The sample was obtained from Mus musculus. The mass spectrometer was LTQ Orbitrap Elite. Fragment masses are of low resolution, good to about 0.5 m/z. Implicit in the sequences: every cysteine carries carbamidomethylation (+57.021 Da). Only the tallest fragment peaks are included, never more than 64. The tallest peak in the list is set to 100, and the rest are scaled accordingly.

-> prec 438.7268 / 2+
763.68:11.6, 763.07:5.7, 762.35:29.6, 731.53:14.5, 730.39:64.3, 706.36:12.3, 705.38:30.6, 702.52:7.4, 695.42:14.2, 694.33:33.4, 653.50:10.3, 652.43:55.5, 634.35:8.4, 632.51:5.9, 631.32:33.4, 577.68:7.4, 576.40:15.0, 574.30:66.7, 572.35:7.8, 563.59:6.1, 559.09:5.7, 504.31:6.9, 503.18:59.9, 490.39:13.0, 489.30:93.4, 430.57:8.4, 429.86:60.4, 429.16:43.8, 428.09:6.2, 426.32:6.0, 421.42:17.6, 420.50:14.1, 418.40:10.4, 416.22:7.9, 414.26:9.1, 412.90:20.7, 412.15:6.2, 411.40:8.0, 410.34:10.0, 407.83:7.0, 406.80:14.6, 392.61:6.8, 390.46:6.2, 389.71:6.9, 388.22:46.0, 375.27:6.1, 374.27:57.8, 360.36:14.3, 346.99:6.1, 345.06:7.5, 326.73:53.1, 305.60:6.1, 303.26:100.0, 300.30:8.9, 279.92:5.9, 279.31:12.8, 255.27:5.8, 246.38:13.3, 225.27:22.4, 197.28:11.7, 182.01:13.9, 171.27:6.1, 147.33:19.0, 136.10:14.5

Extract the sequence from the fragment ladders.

Precursor at m/z 438.7268 and 2+, hence neutral mass 875.439 Da.

Reading the y ions from the C-terminus, with water plus a proton (19.018) as the start:
y 303.26: +284.24 = a gap that may be F + H, or H + M(+15.99), or K/Q + R (this step gives no order)
y 374.27: +71.01 = A
y 489.30: +115.03 = D
y 652.43: +163.13 = Y
What is left from the last y ion to MH+: 224.02 = a gap that may be H + S (this step gives no order)

b ions read from the N-terminal end; the starting point is a proton (1.007):
b2 225.27: +224.26 = a gap that may be H + S (this step gives no order)
b3 388.22: +162.95 = Y
b4 503.18: +114.96 = D
b5 574.30: +71.12 = A
b6 631.32: +57.02 = G
b7 730.39: +99.07 = V
Remainder from the last b ion to MH+ minus water: 128.05 = K/Q

Combined: <224.26>YDAGV(K/Q). These steps give only the mass of each gap.

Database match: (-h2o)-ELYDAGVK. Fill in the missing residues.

The gap of 224.26 is (-h2o)-EL, calculated 224.116.
Calculated mass 875.439 Da; observed 875.439 Da.

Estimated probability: 99%
Peak annotations: {"imm Y": 136.10, "a2": 197.28, "b2": 225.27, "y3": 303.26, "y6(2+)": 326.73, "a3": 360.36, "y4": 374.27, "y4 iso1": 375.27, "b3": 388.22, "prec-H2O(2+)": 429.86, "y5": 489.30, "y5 iso1": 490.39, "b4": 503.18, "b4 iso1": 504.31, "b5": 574.30, "b6": 631.32, "b6 iso1": 632.51, "y6-H2O": 634.35, "y6": 652.43, "y6 iso1": 653.50, "b7": 730.39, "b7 iso1": 731.53}